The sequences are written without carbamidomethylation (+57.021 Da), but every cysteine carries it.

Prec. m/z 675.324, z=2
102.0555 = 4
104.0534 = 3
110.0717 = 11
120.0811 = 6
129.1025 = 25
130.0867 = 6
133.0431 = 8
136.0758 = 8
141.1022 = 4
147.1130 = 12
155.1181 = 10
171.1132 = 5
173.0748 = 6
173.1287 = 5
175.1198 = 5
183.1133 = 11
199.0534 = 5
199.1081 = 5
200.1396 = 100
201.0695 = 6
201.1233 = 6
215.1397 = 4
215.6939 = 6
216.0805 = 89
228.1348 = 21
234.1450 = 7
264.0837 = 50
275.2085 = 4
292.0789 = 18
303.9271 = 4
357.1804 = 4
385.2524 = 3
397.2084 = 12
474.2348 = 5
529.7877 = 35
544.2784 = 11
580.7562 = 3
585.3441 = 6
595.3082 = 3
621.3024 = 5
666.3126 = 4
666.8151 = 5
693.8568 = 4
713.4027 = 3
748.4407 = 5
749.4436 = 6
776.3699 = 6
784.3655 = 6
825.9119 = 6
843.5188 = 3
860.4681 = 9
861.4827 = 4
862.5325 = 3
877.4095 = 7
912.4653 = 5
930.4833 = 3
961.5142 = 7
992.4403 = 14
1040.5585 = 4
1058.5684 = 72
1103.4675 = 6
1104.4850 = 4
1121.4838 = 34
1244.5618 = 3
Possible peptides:
1) CMPTFQFYKK (prob. 99%)
PTMs: only the fixed ones | Chemical formula: C63H92N14O15S2 | Theoretical neutral mass: 1348.6308 Da | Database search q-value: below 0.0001 | Precursor neutral mass: 1348.633 Da | Order not shown by the fragments: F7-Y8
Fragment ions: y(1) (147.1130); y(2) (275.2085); y(4) (585.3441); y(5) (713.4027); y(6) (860.4681); y(7) (961.5142); y(8) (1058.5684); y(8) 2+ (529.7877); y(9) 2+ (595.3082); b(2) (292.0789); y(1)-H2O (129.1025); y(1)-NH3 (130.0867); y(8)-H2O (1040.5585); a(1) (133.0431); a(2) (264.0837); precursor-H2O 2+ (666.3126); precursor-NH3 2+ (666.8151); internal-PTFQ (474.2348); internal-PTFQF (621.3024); internal-PTFQFY (784.3655); imm M (104.0534); imm F (120.0811); imm Y (136.0758)
Another precursor seems to contribute: NIEDTTMFYSK, charge 2, m/z 674.81; its peaks: b(2) (228.1348); y(2) (234.1450); b(3) (357.1804); y(3) (397.2084); y(4) (544.2784); y(6) (776.3699); y(7) (877.4095); y(8) (992.4403); y(9) (1121.4838)

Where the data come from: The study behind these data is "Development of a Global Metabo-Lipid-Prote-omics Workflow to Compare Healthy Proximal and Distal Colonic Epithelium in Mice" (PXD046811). organism=Mus musculus. Experimental condition: genotype: wild type; health: healthy. The proteins underwent trypsin digestion. MS instrument: Q Exactive HF-X | fragmentation: HCD.